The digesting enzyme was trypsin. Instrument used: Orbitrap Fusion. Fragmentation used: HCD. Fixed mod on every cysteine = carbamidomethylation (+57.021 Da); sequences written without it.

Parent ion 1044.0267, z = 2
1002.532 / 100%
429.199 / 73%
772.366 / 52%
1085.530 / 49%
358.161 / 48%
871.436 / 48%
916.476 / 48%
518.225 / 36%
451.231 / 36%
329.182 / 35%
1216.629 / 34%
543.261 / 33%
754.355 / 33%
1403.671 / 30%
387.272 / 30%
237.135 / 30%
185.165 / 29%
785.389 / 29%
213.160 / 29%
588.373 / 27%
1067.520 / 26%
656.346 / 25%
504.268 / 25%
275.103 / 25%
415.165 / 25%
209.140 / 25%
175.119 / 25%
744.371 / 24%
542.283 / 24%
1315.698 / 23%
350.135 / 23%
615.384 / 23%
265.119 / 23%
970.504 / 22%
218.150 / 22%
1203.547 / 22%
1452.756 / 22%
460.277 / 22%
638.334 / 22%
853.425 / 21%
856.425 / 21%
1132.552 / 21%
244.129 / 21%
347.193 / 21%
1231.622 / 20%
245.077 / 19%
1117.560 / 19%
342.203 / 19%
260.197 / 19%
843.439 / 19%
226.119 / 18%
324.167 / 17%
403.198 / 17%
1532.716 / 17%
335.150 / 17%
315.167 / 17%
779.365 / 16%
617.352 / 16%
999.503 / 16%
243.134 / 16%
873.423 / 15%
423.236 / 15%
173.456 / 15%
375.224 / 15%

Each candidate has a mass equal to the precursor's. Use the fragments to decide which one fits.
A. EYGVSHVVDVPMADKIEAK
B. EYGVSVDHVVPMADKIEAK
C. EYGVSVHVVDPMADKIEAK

Best fit: C
Tally of matched b and y ions: 12 for A, 9 for B and 14 for C.

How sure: 99%
Ions assigned:
internal-VH-CO 209.14
y2 218.15
internal-VH 237.14
internal-IE 243.13
internal-DK 244.13
a2 265.12
b2-H2O 275.10
internal-ADK 315.17
internal-SVH 324.17
y3-H2O 329.18
y3 347.19
b3 350.14
internal-DPMA 415.17
internal-VSVH 423.24
internal-HVVD 451.23
y4 460.28
b5-H2O 518.23
internal-PMADK 543.26
y5 588.37
internal-PMADKI 656.35
a7 744.37
b7-H2O 754.36
b7 772.37
a8 843.44
b8-H2O 853.43
b8 871.44
b9 970.50
y9 1002.53
b10-H2O 1067.52
b10 1085.53
y10 1117.56
y11 1216.63
y12 1315.70
y13 1452.76
Probably mixed in: KISVQEGDVTDGEDLDLVR (2+, m/z 1044.53): y1 175.12, y3 387.27, y5 615.38, y8 916.48, y10 1132.55, y11 1231.62, y13 1403.67, y14 1532.72